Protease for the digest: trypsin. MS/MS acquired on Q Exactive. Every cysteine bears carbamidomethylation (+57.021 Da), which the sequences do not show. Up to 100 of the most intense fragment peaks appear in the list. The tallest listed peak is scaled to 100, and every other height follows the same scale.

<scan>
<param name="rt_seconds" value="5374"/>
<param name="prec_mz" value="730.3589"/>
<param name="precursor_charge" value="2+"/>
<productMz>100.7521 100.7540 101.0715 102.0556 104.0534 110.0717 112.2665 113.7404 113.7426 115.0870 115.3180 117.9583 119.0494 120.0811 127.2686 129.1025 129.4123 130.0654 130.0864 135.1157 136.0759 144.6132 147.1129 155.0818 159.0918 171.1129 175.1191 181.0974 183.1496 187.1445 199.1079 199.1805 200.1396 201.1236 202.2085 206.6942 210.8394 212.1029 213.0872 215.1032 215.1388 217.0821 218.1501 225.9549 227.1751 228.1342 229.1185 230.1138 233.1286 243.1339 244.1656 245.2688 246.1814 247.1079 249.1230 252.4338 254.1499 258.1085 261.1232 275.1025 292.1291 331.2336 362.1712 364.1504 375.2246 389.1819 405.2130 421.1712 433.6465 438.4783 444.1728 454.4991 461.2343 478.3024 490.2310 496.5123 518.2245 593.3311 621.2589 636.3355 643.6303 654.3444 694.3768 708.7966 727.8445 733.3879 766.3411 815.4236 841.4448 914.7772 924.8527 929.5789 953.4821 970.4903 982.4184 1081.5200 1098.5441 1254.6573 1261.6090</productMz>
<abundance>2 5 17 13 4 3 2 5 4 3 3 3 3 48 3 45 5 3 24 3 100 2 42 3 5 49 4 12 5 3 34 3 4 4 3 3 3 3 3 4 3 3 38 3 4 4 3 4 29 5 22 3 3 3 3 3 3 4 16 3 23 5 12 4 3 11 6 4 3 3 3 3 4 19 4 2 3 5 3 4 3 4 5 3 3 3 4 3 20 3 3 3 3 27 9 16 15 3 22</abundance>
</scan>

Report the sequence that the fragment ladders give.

Precursor record: m/z 730.3589 | charge 2+ | neutral mass 1458.703 Da.

The y-ion series, read from the C-terminus, with a start of 19.018 (water plus a proton):
y1 147.1129: +128.0951 = K
y2 218.1501: +71.0372 = A
y3 331.2336: +113.0835 = L/I
y4 478.3024: +147.0688 = F
y5 593.3311: +115.0287 = D
y6 694.3768: +101.0457 = T
y7 841.4448: +147.0680 = F
y8 970.4903: +129.0455 = E
y9 1098.5441: +128.0538 = Q
y10 1261.6090: +163.0649 = Y
What is left from the last y ion to MH+: 198.10 = a gap that fits P + T (order open)

b series, N-terminal residue first, counted from a proton (1.007):
b2 199.1079: +198.1006 = a gap that fits P + T (order open)
b3 362.1712: +163.0633 = Y
b4 490.2310: +128.0598 = Q
b6 766.3411: +276.1101 = a gap that fits E + F (order open)
b8 982.4184: +216.0773 = a gap that fits D + T, or E + S (order open)

From these steps alone: (198.1006 Da)YQEFTDFLAK. Read L as L or I.

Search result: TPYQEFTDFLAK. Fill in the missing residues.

The gap of 198.1006 is TP, calculated 198.100.
Whole peptide: calculated 1458.703 Da, measured 1458.703.

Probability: 99%
Identified fragments:
- 101.0715: immonium Q
- 102.0556: immonium E
- 120.0811: immonium F
- 129.1025: y1-H2O
- 130.0864: y1-NH3
- 136.0759: immonium Y
- 147.1129: y1
- 171.1129: a2
- 181.0974: b2-H2O
- 199.1079: b2
- 200.1396: y2-H2O
- 201.1236: y2-NH3
- 217.0821: internal TD
- 218.1501: y2
- 230.1138: internal QE-CO
- 233.1286: internal PY-CO
- 249.1230: internal FT
- 258.1085: internal QE
- 261.1232: internal PY
- 292.1291: internal YQ
- 331.2336: y3
- 362.1712: b3
- 364.1504: internal FTD
- 389.1819: internal PYQ
- 421.1712: internal YQE
- 478.3024: y4
- 490.2310: b4
- 518.2245: internal PYQE
- 593.3311: y5
- 694.3768: y6
- 766.3411: b6
- 841.4448: y7
- 970.4903: y8
- 982.4184: b8
- 1081.5200: y9-NH3
- 1098.5441: y9
- 1261.6090: y10